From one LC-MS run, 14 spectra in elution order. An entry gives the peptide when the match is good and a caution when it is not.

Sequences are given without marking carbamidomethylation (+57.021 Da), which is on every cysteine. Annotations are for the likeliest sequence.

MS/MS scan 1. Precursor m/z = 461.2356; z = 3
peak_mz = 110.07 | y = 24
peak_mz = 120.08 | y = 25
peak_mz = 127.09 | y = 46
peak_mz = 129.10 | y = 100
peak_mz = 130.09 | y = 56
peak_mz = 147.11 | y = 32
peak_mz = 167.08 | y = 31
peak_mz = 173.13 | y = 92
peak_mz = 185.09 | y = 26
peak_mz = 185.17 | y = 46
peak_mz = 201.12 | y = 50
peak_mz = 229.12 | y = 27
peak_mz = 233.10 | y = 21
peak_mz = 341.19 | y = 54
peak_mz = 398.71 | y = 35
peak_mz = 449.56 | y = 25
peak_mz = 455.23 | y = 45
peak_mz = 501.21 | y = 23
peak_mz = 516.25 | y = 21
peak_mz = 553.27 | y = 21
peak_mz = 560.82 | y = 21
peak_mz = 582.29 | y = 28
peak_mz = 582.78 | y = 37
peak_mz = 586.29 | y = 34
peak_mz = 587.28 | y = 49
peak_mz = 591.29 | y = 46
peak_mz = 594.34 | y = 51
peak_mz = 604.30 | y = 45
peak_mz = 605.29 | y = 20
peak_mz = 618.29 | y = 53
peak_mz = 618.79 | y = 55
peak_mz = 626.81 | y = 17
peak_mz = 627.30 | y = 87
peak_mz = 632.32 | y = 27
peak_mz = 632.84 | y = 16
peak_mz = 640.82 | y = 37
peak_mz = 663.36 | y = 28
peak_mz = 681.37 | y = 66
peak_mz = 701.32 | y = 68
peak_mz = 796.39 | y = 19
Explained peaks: 147.11 y1 | 594.34 y5 | 681.37 y6 | 341.19 y6 2+ | 455.23 y8 2+ | 640.82 y11 2+ | 587.28 b5 | 701.32 b6 | 516.25 b9 2+ | 618.29 b11 2+ | 129.10 y1-H2O | 130.09 y1-NH3 | 663.36 y6-H2O | 632.32 y11-NH3 2+ | 185.09 b2-H2O | 120.08 imm(F) | 618.79 b11 2+ isotope
Likeliest peptide: TTRNNNSSRFGK
Estimated confidence: 90%
Could also be: none close
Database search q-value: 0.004 | Observed mass: 1380.685 Da

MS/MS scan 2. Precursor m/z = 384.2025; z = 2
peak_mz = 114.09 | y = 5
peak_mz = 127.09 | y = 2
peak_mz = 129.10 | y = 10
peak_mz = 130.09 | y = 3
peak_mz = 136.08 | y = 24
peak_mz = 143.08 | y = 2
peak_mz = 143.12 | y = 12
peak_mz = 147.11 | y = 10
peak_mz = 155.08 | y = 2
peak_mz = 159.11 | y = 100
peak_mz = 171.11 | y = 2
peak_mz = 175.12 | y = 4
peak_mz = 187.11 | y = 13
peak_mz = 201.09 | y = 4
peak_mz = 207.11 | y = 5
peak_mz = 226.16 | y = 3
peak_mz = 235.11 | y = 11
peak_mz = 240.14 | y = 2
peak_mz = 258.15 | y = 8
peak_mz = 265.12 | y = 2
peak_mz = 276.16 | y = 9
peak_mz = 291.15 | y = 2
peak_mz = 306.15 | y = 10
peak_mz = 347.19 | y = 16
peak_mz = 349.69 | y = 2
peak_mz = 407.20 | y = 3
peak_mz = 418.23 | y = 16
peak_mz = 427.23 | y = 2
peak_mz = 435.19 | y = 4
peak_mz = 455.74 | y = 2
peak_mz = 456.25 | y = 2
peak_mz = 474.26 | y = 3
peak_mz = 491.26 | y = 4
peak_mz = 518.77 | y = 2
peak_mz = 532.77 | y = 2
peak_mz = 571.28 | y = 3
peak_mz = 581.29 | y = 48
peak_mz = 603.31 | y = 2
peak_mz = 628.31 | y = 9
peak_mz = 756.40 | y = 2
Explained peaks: 147.11 y1 | 276.16 y2 | 347.19 y3 | 418.23 y4 | 581.29 y5 | 291.15 y5 2+ | 187.11 b2 | 129.10 y1-H2O | 130.09 y1-NH3 | 258.15 y2-H2O | 159.11 a2 | 143.08 AA internal | 201.09 AE internal | 207.11 YA-CO internal | 235.11 YA internal | 306.15 YAA internal | 435.19 YAAE internal | 136.08 imm(Y)
Likeliest peptide: SVYAAEK
Estimated confidence: 85%
Could also be: other 15%
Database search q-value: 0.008 | Observed mass: 766.390 Da

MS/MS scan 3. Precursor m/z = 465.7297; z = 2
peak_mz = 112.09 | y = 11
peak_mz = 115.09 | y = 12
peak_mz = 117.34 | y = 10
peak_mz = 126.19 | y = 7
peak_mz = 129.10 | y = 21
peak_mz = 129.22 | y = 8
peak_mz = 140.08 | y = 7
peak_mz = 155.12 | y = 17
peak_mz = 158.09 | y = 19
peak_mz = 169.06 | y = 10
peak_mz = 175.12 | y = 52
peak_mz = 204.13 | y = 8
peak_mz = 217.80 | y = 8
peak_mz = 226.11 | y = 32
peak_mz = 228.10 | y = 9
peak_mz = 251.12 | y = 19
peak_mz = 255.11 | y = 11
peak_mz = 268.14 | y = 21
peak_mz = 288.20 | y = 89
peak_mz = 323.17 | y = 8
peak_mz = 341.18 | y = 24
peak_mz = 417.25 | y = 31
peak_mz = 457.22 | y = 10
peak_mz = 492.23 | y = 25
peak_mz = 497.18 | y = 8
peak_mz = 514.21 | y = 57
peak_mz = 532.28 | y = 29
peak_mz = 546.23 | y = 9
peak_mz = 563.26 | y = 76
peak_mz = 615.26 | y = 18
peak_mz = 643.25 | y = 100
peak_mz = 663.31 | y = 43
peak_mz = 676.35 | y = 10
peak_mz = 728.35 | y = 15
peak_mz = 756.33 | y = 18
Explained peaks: 175.12 y1 | 288.20 y2 | 417.25 y3 | 532.28 y4 | 663.31 y5 | 268.14 b2 | 514.21 b4 | 643.25 b5 | 756.33 b6 | 158.09 y1-NH3 | 251.12 b2-NH3 | 497.18 b4-NH3 | 615.26 a5 | 728.35 a6 | 112.09 imm(R-NH3)
Likeliest peptide: [-17.0265]-QRMDEIR
Estimated confidence: 95%
Could also be: none close
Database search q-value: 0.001 | Observed mass: 929.445 Da

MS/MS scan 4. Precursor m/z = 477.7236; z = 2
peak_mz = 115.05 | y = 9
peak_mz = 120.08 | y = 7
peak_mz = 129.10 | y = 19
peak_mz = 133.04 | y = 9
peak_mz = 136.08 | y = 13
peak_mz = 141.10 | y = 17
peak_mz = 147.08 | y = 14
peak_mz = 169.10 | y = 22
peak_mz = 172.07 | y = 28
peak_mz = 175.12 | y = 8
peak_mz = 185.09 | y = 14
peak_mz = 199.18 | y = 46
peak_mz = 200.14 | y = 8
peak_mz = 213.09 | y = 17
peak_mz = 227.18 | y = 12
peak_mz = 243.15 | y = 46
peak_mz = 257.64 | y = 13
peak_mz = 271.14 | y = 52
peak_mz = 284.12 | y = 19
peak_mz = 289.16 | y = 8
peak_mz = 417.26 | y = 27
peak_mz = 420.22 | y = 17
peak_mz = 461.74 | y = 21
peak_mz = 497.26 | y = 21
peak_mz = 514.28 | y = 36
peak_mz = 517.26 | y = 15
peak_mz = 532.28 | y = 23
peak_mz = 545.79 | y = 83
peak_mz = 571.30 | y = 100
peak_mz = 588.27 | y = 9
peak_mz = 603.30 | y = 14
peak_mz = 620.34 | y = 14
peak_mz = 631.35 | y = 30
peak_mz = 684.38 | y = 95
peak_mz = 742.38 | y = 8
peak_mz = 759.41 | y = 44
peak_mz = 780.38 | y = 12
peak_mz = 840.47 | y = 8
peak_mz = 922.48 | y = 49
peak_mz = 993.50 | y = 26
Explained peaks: 420.22 y3 | 620.34 y5 | 780.38 y6 | 129.10 y1-H2O | 603.30 y5-NH3 | 147.08 a2 | 133.04 imm(C(cam))
Likeliest peptide: SSCSLSWK
Estimated confidence: 70%
Could also be: other 30%
Observed mass: 953.433 Da
Probably mixed in: ILDPAYQVDKGGR, charge 3, m/z 477.93; its peaks: 175.12 y1 | 227.18 b2 | 289.16 y3 | 532.28 y5 | 631.35 y6 | 759.41 y7 | 922.48 y8

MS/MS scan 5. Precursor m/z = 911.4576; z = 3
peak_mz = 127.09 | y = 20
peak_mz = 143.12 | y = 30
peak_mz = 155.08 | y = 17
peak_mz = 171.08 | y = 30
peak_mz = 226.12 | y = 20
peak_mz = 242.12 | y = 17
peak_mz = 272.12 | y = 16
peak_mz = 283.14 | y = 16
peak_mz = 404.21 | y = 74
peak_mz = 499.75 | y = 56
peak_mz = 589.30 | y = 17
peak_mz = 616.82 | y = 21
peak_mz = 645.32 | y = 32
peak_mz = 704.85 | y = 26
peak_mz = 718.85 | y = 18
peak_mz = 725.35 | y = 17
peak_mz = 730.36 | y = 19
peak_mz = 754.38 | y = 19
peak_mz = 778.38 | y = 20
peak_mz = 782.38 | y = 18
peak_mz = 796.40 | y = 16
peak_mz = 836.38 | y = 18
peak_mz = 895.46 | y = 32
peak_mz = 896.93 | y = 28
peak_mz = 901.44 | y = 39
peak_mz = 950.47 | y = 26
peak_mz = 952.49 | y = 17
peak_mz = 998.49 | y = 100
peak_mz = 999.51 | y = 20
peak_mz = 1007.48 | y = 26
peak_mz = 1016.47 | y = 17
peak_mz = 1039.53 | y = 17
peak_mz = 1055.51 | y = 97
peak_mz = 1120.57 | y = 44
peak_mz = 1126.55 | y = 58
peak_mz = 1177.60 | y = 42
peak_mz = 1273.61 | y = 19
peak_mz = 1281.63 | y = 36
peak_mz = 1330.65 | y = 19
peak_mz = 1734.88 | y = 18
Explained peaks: no assignments
Likeliest peptide: unassigned
Observed mass: 2731.351 Da

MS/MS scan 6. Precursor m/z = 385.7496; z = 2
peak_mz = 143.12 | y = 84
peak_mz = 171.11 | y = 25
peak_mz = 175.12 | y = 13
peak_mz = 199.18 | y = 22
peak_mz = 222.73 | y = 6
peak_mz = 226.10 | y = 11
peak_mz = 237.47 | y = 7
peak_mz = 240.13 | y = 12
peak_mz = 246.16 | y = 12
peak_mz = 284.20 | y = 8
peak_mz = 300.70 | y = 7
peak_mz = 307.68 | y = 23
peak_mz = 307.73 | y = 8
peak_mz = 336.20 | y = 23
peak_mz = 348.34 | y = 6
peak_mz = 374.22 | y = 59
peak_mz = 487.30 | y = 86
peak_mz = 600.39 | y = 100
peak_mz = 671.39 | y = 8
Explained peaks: 175.12 y1 | 246.16 y2 | 374.22 y3 | 487.30 y4 | 600.39 y5 | 300.70 y5 2+ | 171.11 b2 | 284.20 b3 | 143.12 a2
Likeliest peptide: GLLLQAR
Estimated confidence: 80%
Could also be: other 20%
Observed mass: 769.485 Da

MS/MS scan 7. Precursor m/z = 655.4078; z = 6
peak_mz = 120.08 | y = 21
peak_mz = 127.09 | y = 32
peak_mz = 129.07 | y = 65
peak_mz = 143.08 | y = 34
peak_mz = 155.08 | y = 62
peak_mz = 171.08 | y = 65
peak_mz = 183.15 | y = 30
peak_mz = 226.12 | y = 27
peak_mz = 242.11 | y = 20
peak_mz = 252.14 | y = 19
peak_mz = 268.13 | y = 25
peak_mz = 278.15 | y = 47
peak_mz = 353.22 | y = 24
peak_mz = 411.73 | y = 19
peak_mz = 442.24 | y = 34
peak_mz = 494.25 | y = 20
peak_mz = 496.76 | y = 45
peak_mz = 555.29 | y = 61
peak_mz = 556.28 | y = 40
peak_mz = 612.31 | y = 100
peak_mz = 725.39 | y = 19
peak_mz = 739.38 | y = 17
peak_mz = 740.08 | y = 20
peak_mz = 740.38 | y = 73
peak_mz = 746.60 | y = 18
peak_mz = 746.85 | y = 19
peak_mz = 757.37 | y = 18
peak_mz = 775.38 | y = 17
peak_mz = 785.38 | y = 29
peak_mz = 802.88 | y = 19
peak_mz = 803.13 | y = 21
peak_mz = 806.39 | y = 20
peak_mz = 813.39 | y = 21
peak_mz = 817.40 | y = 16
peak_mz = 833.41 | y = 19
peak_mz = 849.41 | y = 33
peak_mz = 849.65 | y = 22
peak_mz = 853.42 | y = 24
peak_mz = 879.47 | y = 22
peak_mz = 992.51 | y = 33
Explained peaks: no assignments
Likeliest peptide: none found
Observed mass: 3926.403 Da

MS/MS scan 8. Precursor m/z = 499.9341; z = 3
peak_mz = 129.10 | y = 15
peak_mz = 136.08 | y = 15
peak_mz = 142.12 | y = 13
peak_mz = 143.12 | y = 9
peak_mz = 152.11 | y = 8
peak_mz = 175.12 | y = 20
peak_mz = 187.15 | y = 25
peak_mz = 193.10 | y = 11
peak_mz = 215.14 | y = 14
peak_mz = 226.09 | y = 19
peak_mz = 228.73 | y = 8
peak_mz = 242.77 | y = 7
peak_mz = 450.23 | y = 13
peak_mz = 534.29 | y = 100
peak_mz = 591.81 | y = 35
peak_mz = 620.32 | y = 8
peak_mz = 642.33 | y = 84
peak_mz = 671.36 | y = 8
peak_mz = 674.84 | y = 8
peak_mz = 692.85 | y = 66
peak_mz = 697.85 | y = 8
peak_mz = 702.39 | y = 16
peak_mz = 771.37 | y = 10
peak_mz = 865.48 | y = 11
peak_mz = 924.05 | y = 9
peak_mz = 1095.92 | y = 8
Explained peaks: 175.12 y1 | 534.29 y8 2+ | 591.81 y9 2+ | 642.33 y10 2+ | 692.85 y11 2+ | 215.14 b2 | 187.15 a2 | 136.08 imm(Y)
Likeliest peptide: LTTDGQYQFRIR
Estimated confidence: 90%
Could also be: none close
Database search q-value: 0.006 | Protein match: Titin (TTN, A0ABM5EUM0) | Residues: 17639-17650 | Observed mass: 1496.780 Da

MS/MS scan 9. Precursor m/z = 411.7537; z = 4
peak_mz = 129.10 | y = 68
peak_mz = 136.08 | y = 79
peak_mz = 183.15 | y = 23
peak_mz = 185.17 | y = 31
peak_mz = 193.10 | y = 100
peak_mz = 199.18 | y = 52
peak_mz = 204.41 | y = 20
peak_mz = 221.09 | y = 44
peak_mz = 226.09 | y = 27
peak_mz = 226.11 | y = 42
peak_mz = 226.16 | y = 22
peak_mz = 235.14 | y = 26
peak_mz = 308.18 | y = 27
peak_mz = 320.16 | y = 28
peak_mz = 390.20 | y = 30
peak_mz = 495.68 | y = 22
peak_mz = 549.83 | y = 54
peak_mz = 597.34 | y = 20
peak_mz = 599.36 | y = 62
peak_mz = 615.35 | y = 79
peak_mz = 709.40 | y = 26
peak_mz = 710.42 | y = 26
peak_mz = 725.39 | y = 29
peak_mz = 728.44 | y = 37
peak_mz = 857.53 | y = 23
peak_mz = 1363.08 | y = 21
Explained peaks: 390.20 y4 | 615.35 y6 | 308.18 y6 2+ | 728.44 y7 | 549.83 y10 2+ | 599.36 y11 2+ | 709.40 y13 2+ | 129.10 y1-H2O | 597.34 y6-H2O | 710.42 y7-H2O | 199.18 a2 | 193.10 GY-CO internal | 221.09 GY internal | 226.16 PK internal | 320.16 GYV internal | 136.08 imm(Y)
Likeliest peptide: ILGYVLEKLPKGGEK
Estimated confidence: 90%
Could also be: none close
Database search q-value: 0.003 | Protein match: Titin (TTN, A0ABM5EUM0) | Residues: 16683-16697 | Observed mass: 1642.986 Da

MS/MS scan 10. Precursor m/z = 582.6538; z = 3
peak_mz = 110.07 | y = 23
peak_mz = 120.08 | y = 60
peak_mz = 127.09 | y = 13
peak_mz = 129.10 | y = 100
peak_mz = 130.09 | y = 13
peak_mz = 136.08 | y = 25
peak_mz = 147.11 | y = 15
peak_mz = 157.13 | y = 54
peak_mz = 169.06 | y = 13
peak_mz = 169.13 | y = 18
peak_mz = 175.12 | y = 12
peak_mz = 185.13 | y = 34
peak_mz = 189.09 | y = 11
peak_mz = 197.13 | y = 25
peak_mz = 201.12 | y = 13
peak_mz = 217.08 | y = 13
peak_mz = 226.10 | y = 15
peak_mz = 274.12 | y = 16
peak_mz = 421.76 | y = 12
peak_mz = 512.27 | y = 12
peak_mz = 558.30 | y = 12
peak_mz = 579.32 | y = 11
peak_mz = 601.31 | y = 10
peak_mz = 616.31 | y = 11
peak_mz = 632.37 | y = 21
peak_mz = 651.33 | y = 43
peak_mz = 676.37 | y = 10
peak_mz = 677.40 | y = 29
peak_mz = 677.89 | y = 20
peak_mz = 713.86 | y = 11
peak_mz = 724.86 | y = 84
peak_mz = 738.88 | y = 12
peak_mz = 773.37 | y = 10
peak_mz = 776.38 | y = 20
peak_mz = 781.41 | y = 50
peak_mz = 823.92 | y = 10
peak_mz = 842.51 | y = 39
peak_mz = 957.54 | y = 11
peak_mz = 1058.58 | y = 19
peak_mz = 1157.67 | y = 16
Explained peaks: 147.11 y1 | 632.37 y5 | 842.51 y7 | 421.76 y7 2+ | 957.54 y8 | 1058.58 y9 | 1157.67 y10 | 579.32 y10 2+ | 677.40 y12 2+ | 129.10 y1-H2O | 130.09 y1-NH3 | 274.12 b3-H2O | 120.08 imm(F)
Likeliest peptide: GSFTPVVTDPITERVK
Estimated confidence: 90%
Could also be: none close
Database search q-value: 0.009 | Protein match: Nebulin isoform X1 (NEB, A0ABM5F1Q5) | Residues: 7056-7071 | Observed mass: 1744.940 Da

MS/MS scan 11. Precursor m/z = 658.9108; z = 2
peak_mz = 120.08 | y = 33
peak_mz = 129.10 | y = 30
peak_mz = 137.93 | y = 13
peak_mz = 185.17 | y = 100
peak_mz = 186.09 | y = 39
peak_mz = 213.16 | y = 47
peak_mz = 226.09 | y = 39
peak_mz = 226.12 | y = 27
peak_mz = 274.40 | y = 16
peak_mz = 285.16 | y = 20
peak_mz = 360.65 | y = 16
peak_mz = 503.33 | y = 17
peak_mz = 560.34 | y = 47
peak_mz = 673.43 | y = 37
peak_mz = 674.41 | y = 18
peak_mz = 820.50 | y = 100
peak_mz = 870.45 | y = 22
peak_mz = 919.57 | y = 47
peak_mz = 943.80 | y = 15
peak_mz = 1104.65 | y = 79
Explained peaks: 560.34 y6 | 673.43 y7 | 820.50 y8 | 919.57 y9 | 1104.65 y11 | 213.16 b2 | 129.10 y1-H2O | 185.17 a2 | 186.09 GQ internal | 285.16 VGQ internal | 120.08 imm(F)
Likeliest peptide: LVGQVFLGGSIVK
Estimated confidence: 90%
Could also be: none close
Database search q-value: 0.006 | Protein match: Methanethiol oxidase (LOC110081523, A0A6J0TZM2) | Residues: 344-356 | Observed mass: 1315.807 Da

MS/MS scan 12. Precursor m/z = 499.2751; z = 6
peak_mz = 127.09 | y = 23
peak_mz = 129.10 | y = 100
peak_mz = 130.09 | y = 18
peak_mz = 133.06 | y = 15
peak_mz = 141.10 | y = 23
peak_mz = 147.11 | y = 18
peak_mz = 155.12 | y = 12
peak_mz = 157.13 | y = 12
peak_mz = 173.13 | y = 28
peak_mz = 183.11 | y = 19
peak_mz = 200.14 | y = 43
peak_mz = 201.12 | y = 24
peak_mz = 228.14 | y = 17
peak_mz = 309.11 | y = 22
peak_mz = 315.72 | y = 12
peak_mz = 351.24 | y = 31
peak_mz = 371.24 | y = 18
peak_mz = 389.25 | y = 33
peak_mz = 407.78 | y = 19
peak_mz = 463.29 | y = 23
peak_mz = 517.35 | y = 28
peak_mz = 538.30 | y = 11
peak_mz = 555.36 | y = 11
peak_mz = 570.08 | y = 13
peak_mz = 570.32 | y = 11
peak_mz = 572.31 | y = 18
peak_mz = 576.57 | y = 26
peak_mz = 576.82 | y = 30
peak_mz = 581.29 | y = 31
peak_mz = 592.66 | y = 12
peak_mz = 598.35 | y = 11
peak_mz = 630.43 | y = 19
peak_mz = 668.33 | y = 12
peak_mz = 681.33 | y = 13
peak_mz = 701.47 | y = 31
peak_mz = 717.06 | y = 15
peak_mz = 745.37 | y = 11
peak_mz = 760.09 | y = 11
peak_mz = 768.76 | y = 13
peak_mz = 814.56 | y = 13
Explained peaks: no assignments
Likeliest peptide: unassigned
Observed mass: 2989.607 Da

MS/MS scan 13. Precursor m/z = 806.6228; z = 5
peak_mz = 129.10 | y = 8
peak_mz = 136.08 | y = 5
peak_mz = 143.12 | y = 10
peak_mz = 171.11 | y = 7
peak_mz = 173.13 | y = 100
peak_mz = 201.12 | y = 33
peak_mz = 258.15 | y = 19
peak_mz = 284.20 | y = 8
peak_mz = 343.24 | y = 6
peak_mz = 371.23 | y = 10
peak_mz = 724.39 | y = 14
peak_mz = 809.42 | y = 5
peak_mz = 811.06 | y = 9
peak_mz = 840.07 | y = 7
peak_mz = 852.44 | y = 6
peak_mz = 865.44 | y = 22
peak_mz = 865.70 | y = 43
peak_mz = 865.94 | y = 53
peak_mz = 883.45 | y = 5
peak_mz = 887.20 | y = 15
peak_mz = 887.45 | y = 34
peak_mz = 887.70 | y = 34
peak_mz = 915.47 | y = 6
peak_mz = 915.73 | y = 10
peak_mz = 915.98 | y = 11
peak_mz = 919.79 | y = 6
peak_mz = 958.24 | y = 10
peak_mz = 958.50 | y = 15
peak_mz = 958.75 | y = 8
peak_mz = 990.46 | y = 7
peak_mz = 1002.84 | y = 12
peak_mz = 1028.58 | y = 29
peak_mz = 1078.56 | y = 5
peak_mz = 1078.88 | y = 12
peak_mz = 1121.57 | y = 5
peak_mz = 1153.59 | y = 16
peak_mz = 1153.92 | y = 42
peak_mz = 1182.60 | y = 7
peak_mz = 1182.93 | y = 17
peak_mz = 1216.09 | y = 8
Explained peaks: 1028.58 y10 | 1002.84 y25 3+ | 1078.56 y27 3+ | 1153.59 y29 3+ | 1182.60 y30 3+ | 201.12 b2 | 258.15 b3 | 371.23 b4 | 129.10 y1-H2O | 887.45 b16-NH3 2+ | 173.13 a2 | 343.24 a4 | 284.20 GLL internal | 136.08 imm(Y) | 1078.88 y27 3+ isotope | 1153.92 y29 3+ isotope | 1182.93 y30 3+ isotope
Likeliest peptide: TVGLLSPQNIHISDEWYTRFRVSWDPAPSPVLGYK
Estimated confidence: 60%
Could also be: other 40%
Observed mass: 4028.078 Da

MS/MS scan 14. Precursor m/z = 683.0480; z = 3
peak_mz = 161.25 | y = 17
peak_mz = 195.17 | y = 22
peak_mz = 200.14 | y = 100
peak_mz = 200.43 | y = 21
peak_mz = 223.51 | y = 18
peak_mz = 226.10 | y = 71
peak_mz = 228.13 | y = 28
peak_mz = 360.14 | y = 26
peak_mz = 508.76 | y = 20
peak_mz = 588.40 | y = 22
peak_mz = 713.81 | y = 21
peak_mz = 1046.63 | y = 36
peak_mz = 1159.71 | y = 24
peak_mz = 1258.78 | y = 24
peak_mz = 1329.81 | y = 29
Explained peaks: 588.40 y5 | 1046.63 y9 | 1159.71 y10 | 1258.78 y11 | 1329.81 y12 | 228.13 b2 | 200.14 a2
Likeliest peptide: NLTEEMAVLDETIVKLTK
Estimated confidence: 90%
Could also be: none close
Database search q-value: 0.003 | Observed mass: 2046.122 Da

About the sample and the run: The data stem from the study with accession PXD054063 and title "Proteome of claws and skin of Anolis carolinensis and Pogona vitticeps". Species in the dataset: Anolis carolinensis and Pogona vitticeps. Sample details: material: back skin. Cleaved with trypsin. The mass spectrometer used was Orbitrap Exploris 480, with HCD as the fragmentation method.